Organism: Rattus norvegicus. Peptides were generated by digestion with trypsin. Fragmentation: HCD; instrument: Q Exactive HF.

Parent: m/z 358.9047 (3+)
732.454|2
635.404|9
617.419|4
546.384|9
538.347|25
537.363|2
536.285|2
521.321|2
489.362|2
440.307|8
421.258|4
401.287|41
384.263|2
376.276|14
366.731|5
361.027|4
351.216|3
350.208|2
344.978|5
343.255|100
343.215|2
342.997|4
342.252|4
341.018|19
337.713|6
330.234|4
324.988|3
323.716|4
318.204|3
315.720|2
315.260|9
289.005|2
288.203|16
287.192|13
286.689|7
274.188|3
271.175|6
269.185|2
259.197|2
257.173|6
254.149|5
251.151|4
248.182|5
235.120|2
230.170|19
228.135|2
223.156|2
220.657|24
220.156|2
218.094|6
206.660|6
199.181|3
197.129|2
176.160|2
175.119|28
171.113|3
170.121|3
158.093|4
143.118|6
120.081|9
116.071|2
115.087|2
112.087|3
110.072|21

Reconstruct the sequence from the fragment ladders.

A precursor at m/z 358.9047 with charge 3+ means a neutral mass of 1073.692 Da.

Starting from water plus a proton (19.018), the y series reads from the C-terminus:
y1 175.119: +156.101 = R
y2 288.203: +113.084 = L/I
y3 401.287: +113.084 = L/I
y4 538.347: +137.060 = H
y5 635.404: +97.057 = P
y6 732.454: +97.050 = P
Taking the last y ion from MH+ leaves 342.25 = L/I with the terminal +229.16

With a proton (1.007) as the starting point, the b ladder from the N-terminus reads:
b1 343.255: +342.248 = L/I with the terminal +229.16
b2 440.307: +97.052 = P
b3 537.363: +97.056 = P

Peptide match (tmt)-IPPHLLR; calc. mass 1073.691 Da. These steps cannot tell L from I.

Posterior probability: 0.90
Other candidates: (tmt)-LPPHIIR - 0.10
Ions assigned under the best match:
| m/z | ion |
|---|---|
| 110.07 | Imm-H |
| 112.09 | Imm-R-NH3 |
| 158.09 | y1-NH3 |
| 175.12 | y1 |
| 223.16 | int HL-CO |
| 230.17 | whole tag |
| 235.12 | int PH |
| 251.15 | int HL |
| 271.18 | y2-NH3 |
| 288.20 | y2 |
| 315.26 | a1 |
| 318.20 | y5(2+) |
| 337.71 | b4(2+) |
| 343.26 | b1 |
| 366.73 | y6(2+) |
| 384.26 | y3-NH3 |
| 401.29 | y3 |
| 440.31 | b2 |
| 521.32 | y4-NH3 |
| 537.36 | b3 |
| 538.35 | y4 |
| 635.40 | y5 |
| 732.45 | y6 |